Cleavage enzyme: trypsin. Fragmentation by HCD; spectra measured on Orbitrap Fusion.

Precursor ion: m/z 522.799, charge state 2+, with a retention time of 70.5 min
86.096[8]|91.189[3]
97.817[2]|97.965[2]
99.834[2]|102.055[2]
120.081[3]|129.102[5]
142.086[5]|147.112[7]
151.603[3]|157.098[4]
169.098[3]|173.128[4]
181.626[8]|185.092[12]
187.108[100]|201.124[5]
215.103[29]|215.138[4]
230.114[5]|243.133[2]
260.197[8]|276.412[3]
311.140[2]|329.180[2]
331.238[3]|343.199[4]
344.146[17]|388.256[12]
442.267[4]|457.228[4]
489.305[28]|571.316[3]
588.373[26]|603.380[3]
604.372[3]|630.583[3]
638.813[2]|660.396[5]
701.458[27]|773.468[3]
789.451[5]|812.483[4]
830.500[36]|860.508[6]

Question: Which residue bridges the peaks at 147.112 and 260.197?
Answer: A difference of 113.085 is observed; it matches leucine or isoleucine (L/I), residue mass 113.084.

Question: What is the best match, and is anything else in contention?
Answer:
- DVELVTGALK - secure, 99%

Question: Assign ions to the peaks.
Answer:
ion	m/z
a2	187.108
y8	830.500
b2	215.103
y5	489.305
y7	701.458
y6	588.373
b3	344.146
y4	388.256
immonium L/I	86.096
y2	260.197
y1	147.112
internal-VT	201.124
y1-H2O	129.102
internal-TGA	230.114
internal-EL-CO	215.138
internal-VT-CO	173.128
y8-H2O	812.483
internal-TGAL	343.199
b4	457.228
y3	331.238
immonium E	102.055
internal-EL	243.133
internal-VTGA	329.180

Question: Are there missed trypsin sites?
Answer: The peptide contains none.

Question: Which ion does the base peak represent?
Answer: Assignment for m/z 187.108: a2, i.e. the first 2 residues (DV), charge 1+, minus CO.

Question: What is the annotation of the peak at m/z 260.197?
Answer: m/z 260.197 = y2; the last 2 residues (LK), charge 1+.